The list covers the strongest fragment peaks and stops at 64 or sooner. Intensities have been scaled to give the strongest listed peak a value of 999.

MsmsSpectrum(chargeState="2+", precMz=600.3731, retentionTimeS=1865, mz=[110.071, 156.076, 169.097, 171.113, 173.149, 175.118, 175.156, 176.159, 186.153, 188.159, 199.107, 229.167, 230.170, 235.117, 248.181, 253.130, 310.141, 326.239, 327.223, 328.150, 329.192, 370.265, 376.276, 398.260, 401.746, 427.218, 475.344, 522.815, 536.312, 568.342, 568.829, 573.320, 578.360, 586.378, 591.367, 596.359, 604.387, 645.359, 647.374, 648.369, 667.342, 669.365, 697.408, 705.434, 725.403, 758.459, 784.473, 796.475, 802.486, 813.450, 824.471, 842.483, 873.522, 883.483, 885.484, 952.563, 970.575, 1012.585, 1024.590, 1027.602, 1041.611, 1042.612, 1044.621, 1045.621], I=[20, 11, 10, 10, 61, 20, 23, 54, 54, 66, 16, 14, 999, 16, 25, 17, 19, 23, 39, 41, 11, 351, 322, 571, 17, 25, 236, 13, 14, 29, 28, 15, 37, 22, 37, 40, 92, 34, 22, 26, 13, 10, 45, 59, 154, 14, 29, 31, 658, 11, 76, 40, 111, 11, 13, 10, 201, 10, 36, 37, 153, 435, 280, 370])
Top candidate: [TMT6plex]-PAPTEVK[TMT6plex] (almost certain, 99%)
PTMs: a TMT 6/10/11-plex tag on the N-terminus and a TMT 6/10/11-plex tag on K7
Monoisotopic mass: 1198.7327 Da
Error: -0.9 ppm
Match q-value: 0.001
Protein match: Neural cell adhesion molecule 1 (Ncam1, P13595)
Precursor neutral mass: 1198.732 Da
Assignments:
169.097 → internal AP
171.113 → internal PT-CO
199.107 → internal PT
230.170 → cleaved tag
310.141 → internal PTE-H2O
327.223 → b1
328.150 → internal PTE
370.265 → a2
376.276 → y1
398.260 → b2
401.746 → y5++
427.218 → internal PTEV
475.344 → y2
586.378 → y3-H2O
591.367 → parent-H2O++
596.359 → b4
604.387 → y3
697.408 → a5
705.434 → y4
725.403 → b5
784.473 → y5-H2O
796.475 → a6
802.486 → y5
824.471 → b6
873.522 → y6

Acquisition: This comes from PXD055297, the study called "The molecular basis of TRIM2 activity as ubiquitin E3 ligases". The study's record names Homo sapiens and Mus musculus. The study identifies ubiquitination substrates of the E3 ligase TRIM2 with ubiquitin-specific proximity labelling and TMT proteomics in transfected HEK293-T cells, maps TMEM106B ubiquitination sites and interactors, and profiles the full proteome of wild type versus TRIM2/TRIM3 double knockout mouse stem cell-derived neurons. Sample conditions: method: TMT isobaric labelling, high pH reversed-phase fractionation, nanoLC-MS/MS DDA; fraction: fraction 10. Peptides were produced with trypsin as the protease. The method of fragmentation was HCD.